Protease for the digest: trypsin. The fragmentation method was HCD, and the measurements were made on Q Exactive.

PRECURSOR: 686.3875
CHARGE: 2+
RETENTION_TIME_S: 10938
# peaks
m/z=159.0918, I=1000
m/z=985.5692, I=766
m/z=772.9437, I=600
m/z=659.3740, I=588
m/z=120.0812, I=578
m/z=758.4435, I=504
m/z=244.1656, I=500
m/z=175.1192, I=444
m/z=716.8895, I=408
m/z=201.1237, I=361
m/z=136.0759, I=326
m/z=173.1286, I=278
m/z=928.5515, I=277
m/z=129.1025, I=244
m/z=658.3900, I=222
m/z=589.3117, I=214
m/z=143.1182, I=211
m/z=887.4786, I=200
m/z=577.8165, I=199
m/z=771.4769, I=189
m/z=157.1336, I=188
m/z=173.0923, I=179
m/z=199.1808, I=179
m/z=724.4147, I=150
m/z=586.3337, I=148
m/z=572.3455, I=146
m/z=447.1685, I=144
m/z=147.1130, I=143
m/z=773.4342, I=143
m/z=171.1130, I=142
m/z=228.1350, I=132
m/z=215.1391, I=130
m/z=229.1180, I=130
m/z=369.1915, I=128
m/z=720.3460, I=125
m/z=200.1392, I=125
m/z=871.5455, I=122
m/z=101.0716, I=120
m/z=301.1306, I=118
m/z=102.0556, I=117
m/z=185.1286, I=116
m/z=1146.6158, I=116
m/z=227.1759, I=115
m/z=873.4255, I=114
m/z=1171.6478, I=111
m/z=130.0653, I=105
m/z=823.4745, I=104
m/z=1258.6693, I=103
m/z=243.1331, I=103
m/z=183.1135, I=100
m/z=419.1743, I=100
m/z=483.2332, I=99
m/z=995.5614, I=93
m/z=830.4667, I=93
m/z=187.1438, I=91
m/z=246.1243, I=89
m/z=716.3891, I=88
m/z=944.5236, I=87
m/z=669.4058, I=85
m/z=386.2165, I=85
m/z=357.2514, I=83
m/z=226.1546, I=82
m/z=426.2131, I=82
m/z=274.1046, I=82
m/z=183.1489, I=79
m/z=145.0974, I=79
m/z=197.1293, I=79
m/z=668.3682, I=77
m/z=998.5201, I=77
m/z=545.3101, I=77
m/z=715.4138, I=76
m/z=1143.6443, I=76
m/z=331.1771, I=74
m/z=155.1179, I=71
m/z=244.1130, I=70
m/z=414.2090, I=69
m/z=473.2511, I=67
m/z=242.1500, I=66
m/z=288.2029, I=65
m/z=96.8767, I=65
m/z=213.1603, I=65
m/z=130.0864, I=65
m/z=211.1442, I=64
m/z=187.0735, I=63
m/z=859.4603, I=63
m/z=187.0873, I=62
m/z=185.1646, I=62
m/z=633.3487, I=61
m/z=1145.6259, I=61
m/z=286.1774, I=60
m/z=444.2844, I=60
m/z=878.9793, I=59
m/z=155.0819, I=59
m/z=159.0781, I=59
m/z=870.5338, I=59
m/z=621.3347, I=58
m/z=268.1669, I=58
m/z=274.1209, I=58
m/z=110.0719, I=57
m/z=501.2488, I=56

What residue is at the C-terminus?
The residue is lysine (K).

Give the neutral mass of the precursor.
The expression (m/z − 1.00728) × 2 evaluates to 1370.760 Da.

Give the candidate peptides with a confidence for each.
LSWGGLVSGASLPK (0.99)

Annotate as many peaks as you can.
[(129.10, "y1-H2O+"), (130.09, "y1-NH3+"), (147.11, "y1+"), (159.09, "imm W"), (173.13, "a2+"), (183.11, "b2-H2O+"), (201.12, "b2+"), (226.15, "y2-H2O+"), (228.14, "internal GGL"), (244.17, "y2+"), (301.13, "internal WGG"), (357.25, "y3+"), (369.19, "b3-H2O+"), (426.21, "b4-H2O+"), (444.28, "y4+"), (473.25, "a5+"), (483.23, "b5-H2O+"), (501.25, "b5+"), (572.35, "y6+"), (577.82, "y12-NH3++"), (586.33, "y12++"), (621.33, "y13-NH3++"), (659.37, "y7+"), (758.44, "y8+"), (928.55, "y10+"), (985.57, "y11+"), (1171.65, "y12+"), (1258.67, "y13+")]

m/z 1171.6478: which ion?
The ion observed at m/z 1171.6478 is y12+. It represents the last 12 residues (WGGLVSGASLPK), charge 1+.

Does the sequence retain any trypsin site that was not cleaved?
Missed cleavages: none.

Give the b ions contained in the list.
b2 and b5.

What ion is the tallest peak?
The annotation at m/z 159.0918 is imm W, which stands for the immonium ion of tryptophan.